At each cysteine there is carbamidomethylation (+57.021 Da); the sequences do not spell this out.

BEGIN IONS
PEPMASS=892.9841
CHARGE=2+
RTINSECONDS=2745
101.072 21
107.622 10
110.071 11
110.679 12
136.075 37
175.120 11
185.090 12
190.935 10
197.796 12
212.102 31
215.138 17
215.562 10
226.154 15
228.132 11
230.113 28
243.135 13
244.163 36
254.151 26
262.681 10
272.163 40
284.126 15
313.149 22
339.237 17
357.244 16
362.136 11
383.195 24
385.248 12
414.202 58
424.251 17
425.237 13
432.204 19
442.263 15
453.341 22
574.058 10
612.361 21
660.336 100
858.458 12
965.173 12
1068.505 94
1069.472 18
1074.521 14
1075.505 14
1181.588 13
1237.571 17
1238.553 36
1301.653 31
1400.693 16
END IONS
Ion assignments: {"y2": 244.163, "y4": 442.263, "y6": 612.361, "y13": 1301.653, "y14": 1400.693, "b3": 272.163, "b4": 385.248, "b11": 1074.521, "y2-H2O": 226.154, "y4-H2O": 424.251, "y4-NH3": 425.237, "b3-H2O": 254.151, "int AVG": 228.132}
Suggested sequence: LGTIVSDESTAVGLPTPK
Confidence in the match: strong, 90%
Molecular formula: C78H133N19O28
Calculated mass: 1783.9567 Da
Mass error: -1.7 ppm
Share of listed intensity explained: 26%
Cleavages seen: 7 of 17
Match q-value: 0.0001
Neutral mass: 1783.954 Da

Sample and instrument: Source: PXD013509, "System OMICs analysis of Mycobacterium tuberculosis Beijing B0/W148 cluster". The sample originates from Mycobacterium tuberculosis. Sample conditions: material: cells; medium: Middlebrook 7H9 with OADC; extract: whole-cell lysate, in-gel trypsin digest. Peptides were generated by digestion with trypsin. The mass spectrometer used for acquisition was Q Exactive.